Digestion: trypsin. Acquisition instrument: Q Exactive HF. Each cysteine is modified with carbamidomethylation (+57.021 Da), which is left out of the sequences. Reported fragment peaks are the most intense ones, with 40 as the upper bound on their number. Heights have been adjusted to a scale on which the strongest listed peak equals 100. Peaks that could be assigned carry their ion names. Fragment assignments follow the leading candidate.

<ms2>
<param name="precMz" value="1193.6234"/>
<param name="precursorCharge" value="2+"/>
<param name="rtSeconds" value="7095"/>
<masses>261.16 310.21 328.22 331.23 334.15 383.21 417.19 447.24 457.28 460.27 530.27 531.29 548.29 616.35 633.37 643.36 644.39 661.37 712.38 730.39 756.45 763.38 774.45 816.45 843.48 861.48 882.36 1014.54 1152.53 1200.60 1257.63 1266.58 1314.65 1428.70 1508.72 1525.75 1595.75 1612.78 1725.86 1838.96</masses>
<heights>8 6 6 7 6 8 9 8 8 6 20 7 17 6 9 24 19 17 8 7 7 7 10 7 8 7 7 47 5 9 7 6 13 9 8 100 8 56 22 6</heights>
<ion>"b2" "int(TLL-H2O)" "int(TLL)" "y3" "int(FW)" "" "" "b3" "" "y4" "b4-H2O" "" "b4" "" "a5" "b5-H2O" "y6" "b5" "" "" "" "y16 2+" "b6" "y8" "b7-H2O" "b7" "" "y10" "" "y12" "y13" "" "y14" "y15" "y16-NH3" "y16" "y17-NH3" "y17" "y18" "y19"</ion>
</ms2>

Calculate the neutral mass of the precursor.
From (m/z − 1.00728) × 2 we get 2385.232 Da.

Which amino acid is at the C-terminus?
Lysine [K].

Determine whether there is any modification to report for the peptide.
No, none to report.

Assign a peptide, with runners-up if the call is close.
LFWTLLSPNGGGEPTGDLAEAIK - almost certain

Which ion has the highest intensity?
Peak at m/z 1525.75, assigned y16: the last 16 residues (PNGGGEPTGDLAEAIK), charge 1+.

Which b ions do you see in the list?
b2, b3, b4, b5, b6 and b7.

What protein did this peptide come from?
Superoxide dismutase (BATR1942_10825, A0ABM5LYY9), residues 84 to 106.

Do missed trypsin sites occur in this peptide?
No.